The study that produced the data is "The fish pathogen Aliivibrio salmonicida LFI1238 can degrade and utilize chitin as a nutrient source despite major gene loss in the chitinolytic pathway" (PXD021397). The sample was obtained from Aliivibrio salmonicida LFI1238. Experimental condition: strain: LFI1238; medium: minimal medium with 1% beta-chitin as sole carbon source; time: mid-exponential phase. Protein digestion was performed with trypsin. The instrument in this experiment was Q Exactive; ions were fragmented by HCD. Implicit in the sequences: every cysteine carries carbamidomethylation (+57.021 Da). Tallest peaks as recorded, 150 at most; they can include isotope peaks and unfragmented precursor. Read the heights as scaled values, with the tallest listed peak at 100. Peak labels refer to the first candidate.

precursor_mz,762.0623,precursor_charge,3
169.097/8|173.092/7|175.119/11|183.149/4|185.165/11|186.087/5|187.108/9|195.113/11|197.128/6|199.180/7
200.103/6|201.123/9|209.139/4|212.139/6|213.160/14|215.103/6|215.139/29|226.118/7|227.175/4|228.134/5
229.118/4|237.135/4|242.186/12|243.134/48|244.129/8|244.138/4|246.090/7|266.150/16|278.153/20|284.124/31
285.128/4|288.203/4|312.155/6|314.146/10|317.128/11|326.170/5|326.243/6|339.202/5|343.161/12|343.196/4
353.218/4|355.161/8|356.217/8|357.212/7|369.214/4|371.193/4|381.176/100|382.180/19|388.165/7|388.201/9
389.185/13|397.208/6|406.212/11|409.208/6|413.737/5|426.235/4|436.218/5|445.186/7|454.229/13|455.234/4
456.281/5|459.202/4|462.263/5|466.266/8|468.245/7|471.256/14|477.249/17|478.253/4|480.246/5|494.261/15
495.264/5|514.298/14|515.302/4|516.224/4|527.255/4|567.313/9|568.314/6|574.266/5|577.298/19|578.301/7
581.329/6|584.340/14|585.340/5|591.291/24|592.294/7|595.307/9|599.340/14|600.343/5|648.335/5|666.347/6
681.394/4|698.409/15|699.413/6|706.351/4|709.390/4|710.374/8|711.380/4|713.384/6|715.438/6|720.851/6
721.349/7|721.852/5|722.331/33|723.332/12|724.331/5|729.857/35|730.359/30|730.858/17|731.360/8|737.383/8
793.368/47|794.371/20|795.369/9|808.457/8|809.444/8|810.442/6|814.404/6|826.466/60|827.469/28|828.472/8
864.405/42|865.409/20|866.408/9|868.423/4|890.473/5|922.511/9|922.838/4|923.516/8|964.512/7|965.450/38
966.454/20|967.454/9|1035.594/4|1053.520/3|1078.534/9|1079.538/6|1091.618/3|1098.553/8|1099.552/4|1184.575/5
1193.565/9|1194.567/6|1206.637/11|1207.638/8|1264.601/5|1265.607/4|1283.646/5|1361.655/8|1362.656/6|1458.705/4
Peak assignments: int(PPAD) at 381.176, b7 at 826.466, b2 at 243.134, y7 at 793.368, y8 at 864.405, y9 at 965.450, y14(2+) at 729.857, y6 at 722.331, int(PAD) at 284.124, y14(2+) iso1 at 730.359, a2 at 215.139, b7 iso1 at 827.469, y5 at 591.291, y8 iso1 at 865.409, y7 iso1 at 794.371, y9 iso1 at 966.454, y2 at 278.153, int(PPAD) iso1 at 382.180, y14(2+) iso2 at 730.858, y4 at 477.249, int(PPA) at 266.150, int(PPADL) at 494.261, b6 at 698.409, int(KDVQ) at 471.256, b5 at 599.340, y3-NH3 at 389.185, int(DVQ) at 343.161, int(IK) at 242.186, y6 iso1 at 723.332, int(AMN) at 317.128, int(PP) at 195.113, y3 at 406.212, b11 at 1206.637, int(NAQ) at 314.146, b11-NH3(2+) at 595.307, y10 at 1078.534, int(DV-CO) at 187.108, y8 iso2 at 866.408, y3-H2O at 388.201, int(DL-CO) at 201.123, y7 iso2 at 795.369, y11 at 1193.565, y9 iso2 at 967.454, b7-NH3 at 809.444, int(KD) at 244.129, b7-H2O at 808.457, b3 at 356.217, b11 iso1 at 1207.638, int(PA) at 169.097, y14(2+) iso3 at 731.360, y13 at 1361.655, b7 iso2 at 828.472, y14-NH3(2+) at 721.349, int(AAMN) at 388.165, int(MNAQ) at 445.186, int(MN) at 246.090, y5 iso1 at 592.294, int(IKD) at 357.212, int(TA) at 173.092, int(QP) at 226.118, int(DV) at 215.103, int(PADL) at 397.208, y11 iso1 at 1194.567, int(AQ) at 200.103, y14-H2O(2+) at 720.851, b6 iso1 at 699.413, y13 iso1 at 1362.656, y10 iso1 at 1079.538, b5-H2O at 581.329, b7-NH3 iso1 at 810.442, y12 at 1264.601, y6 iso2 at 724.331, b7(2+) at 413.737, y14-NH3(2+) iso1 at 721.852, b8(2+) at 462.263, y5-NH3 at 574.266, int(NA) at 186.087, int(PPADL) iso1 at 495.264, b5 iso1 at 600.343, int(IKDV) at 456.281, int(VQ) at 228.134, int(DL) at 229.118, y14 at 1458.705, y12 iso1 at 1265.607, b2 iso1 at 244.138, y4 iso1 at 478.253, int(PAD) iso1 at 285.128, int(KDV) at 343.196, b10 at 1091.618
Candidate: IEIKDVQPPADLTAAMNAQMK
ID confidence: 99%
Modifications: none; Chemical formula: C98H166N26O32S2; Calculated monoisotopic mass: 2283.1603 Da; Share of listed intensity explained: 76%; Bond coverage: 17 of 20; From protein: Protein QmcA (VSAL_II0280, B6EQQ6); Protein positions: 161-181; Precursor neutral mass: 2283.165 Da; Residues the ladder does not order: I1-E2, K4-D5, M20-K21